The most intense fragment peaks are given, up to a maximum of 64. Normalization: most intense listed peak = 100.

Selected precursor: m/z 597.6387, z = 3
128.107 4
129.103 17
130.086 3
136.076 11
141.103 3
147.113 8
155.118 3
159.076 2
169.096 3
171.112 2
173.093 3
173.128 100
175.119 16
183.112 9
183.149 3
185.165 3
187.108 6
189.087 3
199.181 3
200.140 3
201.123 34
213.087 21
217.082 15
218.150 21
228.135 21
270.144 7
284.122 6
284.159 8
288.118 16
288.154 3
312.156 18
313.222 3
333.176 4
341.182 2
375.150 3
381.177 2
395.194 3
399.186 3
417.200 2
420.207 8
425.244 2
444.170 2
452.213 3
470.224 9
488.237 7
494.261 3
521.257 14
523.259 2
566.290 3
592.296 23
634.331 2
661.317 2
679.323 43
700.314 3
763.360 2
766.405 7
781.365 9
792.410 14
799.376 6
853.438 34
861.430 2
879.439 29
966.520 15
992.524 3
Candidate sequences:
1. TVSEAPDVLSLSATSDAK, almost certain
Mods: none | Elemental formula: C75H127N19O31 | Monoisotopic mass: 1789.8945 Da | Share of listed intensity explained: 75% | Backbone bonds with an ion: 15 of 17 | Protein: RRM domain-containing protein (BJF96_g1569, A0AA44WSU0) | Residues: 357-374 | Measured neutral mass: 1789.894 Da | Stretches of unproven order: T1-V2, P6-D7
Matched peaks:
128.107 4 ?
129.103 17 y(1)-H2O
130.086 3 y(1)-NH3
136.076 11 ?
141.103 3 int(AP-CO)
147.113 8 y(1)
155.118 3 ?
159.076 2 int(SA)
169.096 3 int(AP)
171.112 2 ?
173.093 3 int(AT)
173.128 100 a(2)
175.119 16 ?
183.112 9 b(2)-H2O
183.149 3 ?
185.165 3 ?
187.108 6 int(VS)
189.087 3 int(TS)
199.181 3 ?
200.140 3 y(2)-H2O
201.123 34 b(2)
213.087 21 int(PD)
217.082 15 int(SE)
218.150 21 y(2)
228.135 21 ?
270.144 7 b(3)-H2O
284.122 6 int(APD)
284.159 8 ?
288.118 16 int(SEA)
288.154 3 b(3)
312.156 18 int(PDV)
313.222 3 ?
333.176 4 y(3)
341.182 2 ?
375.150 3 int(ATSD)
381.177 2 ?
395.194 3 ?
399.186 3 b(4)-H2O
417.200 2 b(4)
420.207 8 y(4)
425.244 2 ?
444.170 2 ?
452.213 3 ?
470.224 9 b(5)-H2O
488.237 7 b(5)
494.261 3 ?
521.257 14 y(5)
523.259 2 ?
566.290 3 ?
592.296 23 y(6)
634.331 2 ?
661.317 2 y(7)-H2O
679.323 43 y(7)
700.314 3 b(7)
763.360 2 ?
766.405 7 ?
781.365 9 b(8)-H2O
792.410 14 y(8)
799.376 6 b(8)
853.438 34 ?
861.430 2 y(9)-H2O
879.439 29 y(9)
966.520 15 ?
992.524 3 y(10)

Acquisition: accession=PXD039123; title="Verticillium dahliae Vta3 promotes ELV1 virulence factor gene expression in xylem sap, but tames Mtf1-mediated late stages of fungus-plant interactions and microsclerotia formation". Biological source: Verticillium dahliae JR2. Proteins were subjected to digestion with trypsin. Spectrometer: Q Exactive HF. These are deconvoluted peaks, so an ion of higher charge, the precursor included, can appear at its 1+ m/z.